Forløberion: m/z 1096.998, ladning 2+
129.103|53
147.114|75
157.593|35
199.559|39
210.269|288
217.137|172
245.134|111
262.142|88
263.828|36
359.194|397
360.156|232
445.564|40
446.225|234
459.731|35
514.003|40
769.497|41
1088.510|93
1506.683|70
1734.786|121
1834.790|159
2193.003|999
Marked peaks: 147.114 is y1 +K | 262.142 is y2 +D | 359.194 is y3 +P | 446.225 is y4 +S | 1506.683 is y13 | 1734.786 is y15 +NN | 245.134 is b2 +ML | 360.156 is b3 +D | 1834.790 is b16 | 129.103 is y1-H2O | 217.137 is a2 | 2193.003 is precursor
Proposed peptide: MLDVNNFEYMNIGLASPDK with a sodium ion in place of a proton (+21.982 Da); the site is not settled (prob. 40%)

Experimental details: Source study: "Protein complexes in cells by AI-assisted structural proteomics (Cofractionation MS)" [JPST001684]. Source organism: Bacillus subtilis subsp. subtilis str. 168. Experimental condition: strain: 168. The peptides result from digestion with trypsin. The instrument was Q Exactive.